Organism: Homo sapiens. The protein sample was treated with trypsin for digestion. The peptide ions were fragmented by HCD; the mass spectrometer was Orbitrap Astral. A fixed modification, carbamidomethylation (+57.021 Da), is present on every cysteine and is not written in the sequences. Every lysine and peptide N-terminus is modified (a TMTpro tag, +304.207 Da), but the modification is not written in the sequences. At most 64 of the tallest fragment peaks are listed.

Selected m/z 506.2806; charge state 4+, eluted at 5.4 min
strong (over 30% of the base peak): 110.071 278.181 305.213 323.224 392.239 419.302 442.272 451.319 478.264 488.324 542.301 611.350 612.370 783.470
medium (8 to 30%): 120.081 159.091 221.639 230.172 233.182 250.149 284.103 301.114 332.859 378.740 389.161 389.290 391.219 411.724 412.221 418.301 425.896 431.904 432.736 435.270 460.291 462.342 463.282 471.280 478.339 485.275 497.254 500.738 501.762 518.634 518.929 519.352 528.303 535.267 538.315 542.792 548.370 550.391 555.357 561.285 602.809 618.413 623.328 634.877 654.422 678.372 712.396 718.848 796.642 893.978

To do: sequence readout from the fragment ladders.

The precursor at m/z 506.2806 with charge 4+ has a neutral mass of 2021.093 Da.

The y ions, taken from the C-terminus, build up from water plus a proton (19.018):
y1 451.319: +432.301 = K(+304.21)
y2 611.350: +160.031 = C(+57.02)
y3 712.396: +101.046 = T
MH+ minus the last y ion: 1309.70 = an open gap

The b ions, taken from the N-terminus, build up from a proton (1.007):
b1 442.272: +441.265 = H with the terminal +304.21
b2 555.357: +113.085 = L/I
b3 654.422: +99.065 = V
b4 783.470: +129.048 = E

Given the precursor mass, the b ion at 783.470 and the y ion at 712.396 break bonds that are 527.24 apart: an open gap

Result: HLVE<527.24>TCK, incomplete where a mass is shown. L is written for L/I.

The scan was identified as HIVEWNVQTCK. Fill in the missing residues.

WNVQ weighs 527.249, for the gap of 527.24.
Whole peptide: calculated 2021.101 Da, measured 2021.093.

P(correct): 99%
Explained peaks: 110.071 is imm. H | 159.091 is imm. W | 221.639 is b1++ | 278.181 is b2++ | 305.213 is cleaved tag | 392.239 is b4++ | 411.724 is y4-H2O++ | 412.221 is y4-NH3++ | 442.272 is b1 | 451.319 is y1 | 485.275 is b5++ | 542.301 is b6++ | 555.357 is b2 | 611.350 is y2 | 654.422 is b3 | 712.396 is y3 | 783.470 is b4